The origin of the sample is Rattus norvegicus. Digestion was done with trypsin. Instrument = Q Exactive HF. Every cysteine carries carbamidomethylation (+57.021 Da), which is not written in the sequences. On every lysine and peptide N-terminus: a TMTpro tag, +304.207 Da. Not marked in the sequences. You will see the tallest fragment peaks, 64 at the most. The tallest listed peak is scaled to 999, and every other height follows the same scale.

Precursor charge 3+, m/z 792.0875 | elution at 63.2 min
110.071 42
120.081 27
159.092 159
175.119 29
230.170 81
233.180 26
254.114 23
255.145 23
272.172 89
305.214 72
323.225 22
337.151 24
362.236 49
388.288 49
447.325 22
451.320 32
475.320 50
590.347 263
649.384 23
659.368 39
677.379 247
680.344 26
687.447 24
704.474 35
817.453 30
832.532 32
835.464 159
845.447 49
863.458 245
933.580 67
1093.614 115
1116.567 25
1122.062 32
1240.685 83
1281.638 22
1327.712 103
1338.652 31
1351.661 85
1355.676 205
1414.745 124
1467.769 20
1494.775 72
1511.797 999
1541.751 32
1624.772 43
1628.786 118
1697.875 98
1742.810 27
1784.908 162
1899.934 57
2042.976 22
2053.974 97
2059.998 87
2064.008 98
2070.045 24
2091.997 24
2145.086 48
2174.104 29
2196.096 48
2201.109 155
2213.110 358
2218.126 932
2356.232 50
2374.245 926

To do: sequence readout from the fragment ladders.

The 3+ precursor at m/z 792.0875 corresponds to a neutral mass of 2373.241 Da.

y ions, from the C-terminus, starting at water plus a proton (19.018):
y1 175.119: +156.101 = R
y2 272.172: +97.053 = P
y3 704.474: +432.302 = K(+304.21)
y4 832.532: +128.058 = Q
y5 933.580: +101.048 = T
y6 1093.614: +160.034 = C(+57.02)
y7 1240.685: +147.071 = F
y8 1327.712: +87.027 = S
y9 1414.745: +87.033 = S
y10 1511.797: +97.052 = P
y11 1697.875: +186.078 = W
y12 1784.908: +87.033 = S
y13 1899.934: +115.026 = D
MH+ minus the last y ion: 474.31 = a mass that would fit A + V, or G + L/I, after taking off the terminal +304.21

b series from the N-terminal end, starting value H+ (1.007):
b1 362.236: +361.229 = G with the terminal +304.21
b2 475.320: +113.084 = L/I
b3 590.347: +115.027 = D
b4 677.379: +87.032 = S
b5 863.458: +186.079 = W
b 1281.638: +418.180 = a stretch of undetermined residues

Answer: the peptide is GLDSWPSSFCTQKPR, with calculated mass 2373.240 Da. Note that the steps do not separate L from I.

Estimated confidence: near certain, 99%
Fragment matches: y10 at 1511.797, precursor at 2374.245, b3 at 590.347, b4 at 677.379, b5 at 863.458, y12 at 1784.908, imm(W) at 159.092, a5 at 835.464, y9 at 1414.745, y6 at 1093.614, y8 at 1327.712, y11 at 1697.875, y2 at 272.172, y7 at 1240.685, y10-NH3 at 1494.775, intact tag at 305.214, y5 at 933.580, y13 at 1899.934, b2 at 475.320, b1 at 362.236, b5-H2O at 845.447, b4-H2O at 659.368, y3 at 704.474, y4 at 832.532, y1 at 175.119, imm(F) at 120.081, b8-H2O at 1116.567, y3-NH3 at 687.447, y2-NH3 at 255.145, a4 at 649.384, a2 at 447.325, b9 at 1281.638